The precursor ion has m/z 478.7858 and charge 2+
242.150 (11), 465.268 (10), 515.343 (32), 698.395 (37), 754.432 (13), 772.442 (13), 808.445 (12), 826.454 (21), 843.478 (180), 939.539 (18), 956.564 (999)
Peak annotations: parent at 956.564, y7 at 843.478, y6-NH3 at 698.395, y4 at 515.343, y7-NH3 at 826.454, b6 at 754.432, b7-NH3 at 808.445, b2 at 242.150
Candidates:
- LQAERRAL | 99%
Error: +0.8 ppm
Matched intensity: 97%
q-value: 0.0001
Source protein: NELL2-interacting cell ontogeny regulator 1 (NICOL1, Q5BLP8)
Location: 80-87
Taxon: Homo sapiens
Observed mass: 955.557 Da
Order taken from the database: A3-E4, A7-L8

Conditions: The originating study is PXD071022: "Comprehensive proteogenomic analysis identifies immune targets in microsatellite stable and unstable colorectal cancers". Sample from Homo sapiens. Recorded for this sample: material: primary tumor tissue (colon); clinical group: colorectal adenocarcinoma; extract: HLA class I peptides (W6/32 immunoprecipitation). The experiment did not involve protease digestion of the sample. Mass spectrometer used: Orbitrap Ascend.